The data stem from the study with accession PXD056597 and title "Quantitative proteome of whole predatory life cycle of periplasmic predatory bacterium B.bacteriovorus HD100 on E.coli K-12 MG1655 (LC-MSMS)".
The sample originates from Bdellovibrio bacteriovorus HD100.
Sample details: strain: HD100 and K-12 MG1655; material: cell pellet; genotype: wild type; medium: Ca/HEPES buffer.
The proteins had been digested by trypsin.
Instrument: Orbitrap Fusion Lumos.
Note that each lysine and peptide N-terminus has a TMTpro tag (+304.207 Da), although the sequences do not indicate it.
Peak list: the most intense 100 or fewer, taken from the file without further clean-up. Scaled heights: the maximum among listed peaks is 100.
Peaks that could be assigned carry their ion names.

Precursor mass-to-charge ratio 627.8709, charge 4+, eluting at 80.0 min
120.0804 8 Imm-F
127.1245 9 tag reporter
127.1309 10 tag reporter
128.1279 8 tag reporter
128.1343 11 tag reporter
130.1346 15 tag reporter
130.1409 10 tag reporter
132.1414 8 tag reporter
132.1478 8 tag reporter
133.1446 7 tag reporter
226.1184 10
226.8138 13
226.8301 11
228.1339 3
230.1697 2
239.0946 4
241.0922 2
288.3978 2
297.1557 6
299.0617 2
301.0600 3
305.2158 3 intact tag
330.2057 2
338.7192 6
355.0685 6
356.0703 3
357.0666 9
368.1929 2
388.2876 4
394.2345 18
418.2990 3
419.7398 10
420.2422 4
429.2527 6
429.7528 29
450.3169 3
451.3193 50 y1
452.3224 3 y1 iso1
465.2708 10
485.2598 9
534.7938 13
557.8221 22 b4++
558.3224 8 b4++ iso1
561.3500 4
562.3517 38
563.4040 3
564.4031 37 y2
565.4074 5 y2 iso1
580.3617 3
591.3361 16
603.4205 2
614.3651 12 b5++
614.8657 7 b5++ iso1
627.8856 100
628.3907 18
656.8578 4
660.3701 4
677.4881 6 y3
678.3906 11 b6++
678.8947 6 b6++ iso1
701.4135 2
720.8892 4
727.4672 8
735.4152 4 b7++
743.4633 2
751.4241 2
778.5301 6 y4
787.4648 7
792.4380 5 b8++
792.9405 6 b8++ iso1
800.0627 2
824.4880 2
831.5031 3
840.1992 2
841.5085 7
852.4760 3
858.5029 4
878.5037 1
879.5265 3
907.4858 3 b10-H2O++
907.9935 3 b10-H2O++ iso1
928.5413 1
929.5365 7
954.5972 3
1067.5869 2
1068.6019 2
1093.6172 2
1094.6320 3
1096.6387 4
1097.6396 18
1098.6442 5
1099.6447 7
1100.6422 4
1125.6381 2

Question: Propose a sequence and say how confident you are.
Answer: DFDKLQNNFTIIK
Confidence: high
Probably co-isolated: SGLPQAALNYIK, charge 3, m/z 628.38; its peaks: b3 562.3517, y3 727.4672, b5 787.4648, y4 841.5085, b6 858.5029, b7 929.5365, y5 954.5972